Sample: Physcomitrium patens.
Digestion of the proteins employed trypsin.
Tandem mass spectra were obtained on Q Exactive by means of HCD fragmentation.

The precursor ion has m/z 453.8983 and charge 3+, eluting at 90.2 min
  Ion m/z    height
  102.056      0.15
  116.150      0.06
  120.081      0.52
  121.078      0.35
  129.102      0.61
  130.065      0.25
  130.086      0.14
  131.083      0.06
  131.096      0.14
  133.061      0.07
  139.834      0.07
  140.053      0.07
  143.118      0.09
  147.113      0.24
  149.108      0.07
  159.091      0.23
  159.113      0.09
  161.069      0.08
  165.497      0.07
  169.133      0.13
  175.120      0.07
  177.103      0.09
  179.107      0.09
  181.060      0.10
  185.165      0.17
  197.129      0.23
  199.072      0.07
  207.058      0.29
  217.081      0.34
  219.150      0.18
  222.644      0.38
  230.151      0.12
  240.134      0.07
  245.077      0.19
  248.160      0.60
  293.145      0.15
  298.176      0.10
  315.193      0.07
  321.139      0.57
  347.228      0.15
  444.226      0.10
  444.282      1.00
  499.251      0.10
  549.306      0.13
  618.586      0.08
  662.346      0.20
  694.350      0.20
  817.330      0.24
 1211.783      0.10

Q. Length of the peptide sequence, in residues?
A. Peptide length = 11 residues.

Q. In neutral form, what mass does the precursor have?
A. By the relation M = (m/z − 1.00728) × 3, M is 1358.673 Da.

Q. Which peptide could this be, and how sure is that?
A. DEEEKWVPVTK 0.99

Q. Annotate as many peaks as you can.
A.
444.28  y4
129.10  y1-H2O
248.16  y2
222.64  y4^2
217.08  a2
147.11  y1
817.33  b6
159.09  imm W
245.08  b2
347.23  y3
102.06  imm E
130.09  y1-NH3
549.31  y9-H2O^2
230.15  y2-H2O
298.18  internal PVT
444.23  internal EKW

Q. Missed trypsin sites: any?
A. 1, C-terminal to K5.

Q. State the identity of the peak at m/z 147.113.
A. Identity of m/z 147.113: y1 - the last residue (K), charge 1+.

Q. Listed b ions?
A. b2 and b6.

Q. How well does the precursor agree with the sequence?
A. The calculated value is m/z 453.8979, and the resulting error is +0.9 ppm.